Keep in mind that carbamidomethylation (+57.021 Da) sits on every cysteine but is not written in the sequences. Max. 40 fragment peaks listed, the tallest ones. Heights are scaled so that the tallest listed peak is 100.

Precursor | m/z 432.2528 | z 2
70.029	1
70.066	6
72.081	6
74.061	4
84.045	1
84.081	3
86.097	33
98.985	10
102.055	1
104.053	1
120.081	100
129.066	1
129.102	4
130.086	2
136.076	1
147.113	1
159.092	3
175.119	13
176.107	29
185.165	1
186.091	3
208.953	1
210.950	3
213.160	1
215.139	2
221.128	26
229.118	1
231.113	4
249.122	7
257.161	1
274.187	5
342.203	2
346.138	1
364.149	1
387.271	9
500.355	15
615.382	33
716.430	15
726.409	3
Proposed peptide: FTDILVR (confident)
Modified residues: none; Theoretical neutral mass: 862.4913 Da; Protein match: ATP-dependent RNA helicase DHX15 (DHX15, O43143); Protein's organism: Homo sapiens; Observed mass: 862.491 Da; Stretches of unproven order: none
Peak identities:
- 72.081: imm V
- 74.061: imm T
- 86.097: imm L/I
- 120.081: imm F
- 175.119: y1+
- 185.165: int LV-CO
- 213.160: int LV
- 221.128: a2+
- 229.118: int DI
- 231.113: b2-H2O+
- 249.122: b2+
- 257.161: y2-NH3+
- 274.187: y2+
- 342.203: int DIL
- 346.138: b3-H2O+
- 364.149: b3+
- 387.271: y3+
- 500.355: y4+
- 615.382: y5+
- 716.430: y6+

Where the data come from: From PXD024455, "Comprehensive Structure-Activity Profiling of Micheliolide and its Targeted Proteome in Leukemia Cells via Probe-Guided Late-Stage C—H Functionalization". Sample source (organism): Homo sapiens. The sample: strain: M9-ENL1; material: cell lysate; extract: neutravidin pull-down with biotinylated micheliolide probe. Protease: trypsin. The instrument was Q Exactive Plus, and the fragmentation method was HCD.